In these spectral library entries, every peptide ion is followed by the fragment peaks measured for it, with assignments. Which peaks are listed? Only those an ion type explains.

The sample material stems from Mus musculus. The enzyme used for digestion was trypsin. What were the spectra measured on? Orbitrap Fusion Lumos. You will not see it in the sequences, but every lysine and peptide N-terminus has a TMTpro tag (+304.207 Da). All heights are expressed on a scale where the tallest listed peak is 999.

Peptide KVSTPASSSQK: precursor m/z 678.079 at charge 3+
ion 305.214: 575 <intact tag>
ion 369.262: 318 <b1++>
ion 451.320: 909 <y1+>
ion 562.354: 173 <y2-NH3+>
ion 579.379: 324 <y2+>
ion 666.411: 478 <y3+>
ion 737.518: 361 <b1+>
ion 753.443: 404 <y4+>
ion 836.585: 407 <b2+>
ion 840.473: 430 <y5+>
ion 923.617: 715 <b3+>
ion 991.538: 824 <y7-NH3+>
ion 996.668: 479 <a4+>
ion 1008.564: 999 <y7+>
ion 1024.664: 773 <b4+>
ion 1192.753: 195 <b6+>
ion 1196.650: 291 <y9+>
Probability: 0.99

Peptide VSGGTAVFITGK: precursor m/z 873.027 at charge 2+
ion 305.214: 677 <intact tag>
ion 376.288: 452 <a1+>
ion 404.283: 932 <b1+>
ion 451.320: 333 <y1+>
ion 491.315: 250 <b2+>
ion 508.342: 633 <y2+>
ion 605.358: 163 <b4+>
ion 609.389: 920 <y3+>
ion 706.405: 397 <b5+>
ion 722.474: 390 <y4+>
ion 777.442: 813 <b6+>
ion 848.516: 130 <a7+>
ion 869.541: 637 <y5+>
ion 876.512: 999 <b7+>
ion 968.609: 222 <y6+>
ion 1023.580: 750 <b8+>
ion 1039.647: 126 <y7+>
ion 1136.663: 397 <b9+>
ion 1341.770: 256 <y11+>
Probability: 0.99

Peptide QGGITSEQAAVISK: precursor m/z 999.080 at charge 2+
ion 305.214: 436 <intact tag>
ion 405.279: 214 <a1+>
ion 433.273: 679 <b1+>
ion 451.319: 773 <y1+>
ion 490.292: 219 <b2+>
ion 538.351: 999 <y2+>
ion 547.315: 418 <b3+>
ion 632.403: 326 <a4+>
ion 651.435: 783 <y3+>
ion 660.399: 470 <b4+>
ion 750.504: 394 <y4+>
ion 761.447: 531 <b5+>
ion 821.540: 408 <y5+>
ion 848.477: 307 <b6+>
ion 892.576: 177 <y6+>
ion 959.509: 123 <b7-H2O+>
ion 977.519: 456 <b7+>
ion 1020.635: 262 <y7+>
ion 1105.575: 504 <b8+>
ion 1176.616: 539 <b9+>
ion 1247.651: 789 <b10+>
ion 1337.752: 201 <y10+>
ion 1346.717: 470 <b11+>
ion 1459.807: 302 <b12+>
Probability: 0.99

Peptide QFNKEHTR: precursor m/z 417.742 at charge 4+
ion 110.071: 268 <immonium H>
ion 120.081: 829 <immonium F>
ion 158.092: 72 <y1-NH3+>
ion 175.119: 388 <y1+>
ion 221.103: 56 <internal HT-H2O>
ion 239.113: 53 <internal HT>
ion 249.098: 44 <internal EH-H2O>
ion 267.108: 93 <internal EH>
ion 276.166: 260 <y2+>
ion 305.214: 737 <intact tag>
ion 405.277: 172 <a1+>
ion 413.225: 456 <y3+>
ion 433.272: 999 <b1+>
ion 524.255: 103 <y4-H2O+>
ion 542.267: 272 <y4+>
ion 552.344: 73 <a2+>
ion 563.312: 56 <b2-NH3+>
ion 563.844: 46 <b4++>
ion 580.339: 205 <b2+>
ion 834.480: 62 <parent++>
ion 974.569: 124 <y5+>
ion 1088.608: 96 <y6+>
Probability: 0.99

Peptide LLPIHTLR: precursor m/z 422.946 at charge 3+
ion 110.071: 453 <immonium H>
ion 158.092: 33 <y1-NH3+>
ion 175.118: 249 <y1+>
ion 187.144: 53 <internal TL-CO>
ion 215.138: 61 <internal TL>
ion 239.113: 116 <internal HT>
ion 251.149: 49 <internal IH>
ion 254.652: 91 <y4-H2O++>
ion 263.658: 142 <y4++>
ion 271.175: 29 <y2-NH3+>
ion 288.202: 78 <y2+>
ion 305.214: 206 <intact tag>
ion 348.203: 24 <internal PIH>
ion 389.250: 277 <y3+>
ion 390.303: 229 <a1+>
ion 418.298: 999 <b1+>
ion 503.388: 96 <a2+>
ion 508.298: 63 <y4-H2O+>
ion 526.309: 535 <y4+>
ion 531.382: 885 <b2+>
ion 639.393: 145 <y5+>
ion 736.445: 253 <y6+>
ion 741.518: 33 <b4+>
ion 849.530: 51 <y7+>
Probability: 0.99